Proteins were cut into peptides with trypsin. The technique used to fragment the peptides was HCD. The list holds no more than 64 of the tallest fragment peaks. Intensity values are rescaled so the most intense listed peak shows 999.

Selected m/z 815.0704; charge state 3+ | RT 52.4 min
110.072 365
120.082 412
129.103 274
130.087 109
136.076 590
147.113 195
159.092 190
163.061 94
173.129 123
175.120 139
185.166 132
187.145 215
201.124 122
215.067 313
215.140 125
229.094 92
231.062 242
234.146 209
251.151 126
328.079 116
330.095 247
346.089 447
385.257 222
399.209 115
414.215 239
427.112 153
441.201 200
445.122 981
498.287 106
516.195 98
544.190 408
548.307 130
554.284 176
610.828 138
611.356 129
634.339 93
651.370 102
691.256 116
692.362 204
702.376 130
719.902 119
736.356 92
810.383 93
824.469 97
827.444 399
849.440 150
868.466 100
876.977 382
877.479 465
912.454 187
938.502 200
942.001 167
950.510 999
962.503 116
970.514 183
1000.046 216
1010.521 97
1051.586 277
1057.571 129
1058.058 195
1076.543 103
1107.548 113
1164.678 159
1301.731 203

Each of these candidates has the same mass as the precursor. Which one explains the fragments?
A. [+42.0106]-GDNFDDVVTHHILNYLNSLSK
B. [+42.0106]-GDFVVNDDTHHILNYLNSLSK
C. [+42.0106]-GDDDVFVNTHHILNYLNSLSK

C fits best. Ion matches (b and y): 12 for A, 11 for B and 20 for C.

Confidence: 99%
Peak annotations:
  110.072 Imm-H
  120.082 Imm-F
  129.103 y1-H2O
  130.087 y1-NH3
  136.076 Imm-Y
  147.113 y1
  173.129 int SL-CO
  201.124 int SL
  215.067 b2
  231.062 int DD
  234.146 y2
  251.151 int HI
  330.095 b3
  346.089 int DDD
  427.112 b4-H2O
  445.122 b4
  516.195 a5
  544.190 b5
  548.307 y5
  651.370 y11++
  691.256 b6
  719.902 y12++
  810.383 b14++
  827.444 y14++
  868.466 y15-NH3++
  876.977 y15++
  877.479 y15++ 13C
  938.502 y8
  942.001 y16-NH3++
  950.510 y16++
  1000.046 y17++
  1051.586 y9
  1057.571 y18++
  1164.678 y10
  1301.731 y11